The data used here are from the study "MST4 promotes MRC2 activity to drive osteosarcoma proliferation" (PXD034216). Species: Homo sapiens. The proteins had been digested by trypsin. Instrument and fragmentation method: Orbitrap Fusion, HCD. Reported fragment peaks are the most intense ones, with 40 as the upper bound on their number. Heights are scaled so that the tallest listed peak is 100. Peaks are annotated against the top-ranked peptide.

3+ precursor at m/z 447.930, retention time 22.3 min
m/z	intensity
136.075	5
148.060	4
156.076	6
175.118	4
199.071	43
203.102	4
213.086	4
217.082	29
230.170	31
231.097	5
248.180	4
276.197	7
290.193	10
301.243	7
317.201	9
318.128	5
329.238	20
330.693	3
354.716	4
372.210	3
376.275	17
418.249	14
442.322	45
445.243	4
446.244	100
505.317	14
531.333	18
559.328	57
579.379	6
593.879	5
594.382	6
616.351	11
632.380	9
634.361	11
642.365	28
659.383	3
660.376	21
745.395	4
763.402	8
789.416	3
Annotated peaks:
m/z 376.275: y1 +K[+229.1629]
m/z 505.317: y2 +E
m/z 634.361: y3 +E
m/z 763.402: y4 +E
m/z 329.238: b1 +[+229.1629]-V
m/z 442.322: b2 +L
m/z 579.379: b3 +H
m/z 290.193: b3(2+)
m/z 354.716: b4(2+) +E
m/z 616.351: y3-18
m/z 745.395: y4-18
m/z 301.243: a1
m/z 230.170: whole tag
Interpretation: [+229.1629]-VLHEEEK[+229.1629]
Probability correct: 0.99
Alternative assignments: none found
PTMs: a TMT 6/10/11-plex tag on the N-terminus and a TMT 6/10/11-plex tag on K7
Elemental formula: C54[13C]8H102N12[15N]2O18
Monoisotopic mass: 1340.7706 Da
Cleavages seen: 6 of 6
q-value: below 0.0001
From protein: G protein pathway suppressor 2 (GPS2, Q13227)
Residues: 93-99
Taxon: Homo sapiens
Residues the ladder does not order: none